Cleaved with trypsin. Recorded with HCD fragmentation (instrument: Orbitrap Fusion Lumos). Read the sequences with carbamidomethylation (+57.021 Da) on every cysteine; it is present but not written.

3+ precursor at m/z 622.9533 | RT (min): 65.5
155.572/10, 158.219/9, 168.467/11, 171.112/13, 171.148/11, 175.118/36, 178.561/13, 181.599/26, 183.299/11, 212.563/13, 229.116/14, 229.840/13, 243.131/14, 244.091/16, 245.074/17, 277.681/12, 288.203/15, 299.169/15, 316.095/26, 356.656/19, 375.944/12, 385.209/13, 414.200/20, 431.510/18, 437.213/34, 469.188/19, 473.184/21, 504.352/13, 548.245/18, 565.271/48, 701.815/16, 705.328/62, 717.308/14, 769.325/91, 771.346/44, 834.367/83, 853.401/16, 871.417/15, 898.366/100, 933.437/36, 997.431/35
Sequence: GLQDELDVVEGM[Oxidation]QFDR
How sure: firm, 99%
Modified residues: oxidation on M12; Molecular formula: C78H123N21O30S; Calculated monoisotopic mass: 1865.8465 Da; Bond coverage: 11 of 15; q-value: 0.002; Measured neutral mass: 1865.838 Da
Annotated peaks:
- y7, 898.37
- y6, 769.33
- y7-CH4SO, 834.37
- y6-CH4SO, 705.33
- y4, 565.27
- b7, 771.35
- y1, 175.12
- y8-CH4SO, 933.44
- y8, 997.43
- y3, 437.21
- int DELD, 473.18
- b4, 414.20
- y5^2, 356.66
- y4-NH3, 548.25
- int DE, 245.07
- int QD, 244.09
- b3, 299.17
- int EL, 243.13
- int LD, 229.12
- int VVEG, 385.21
- b2, 171.11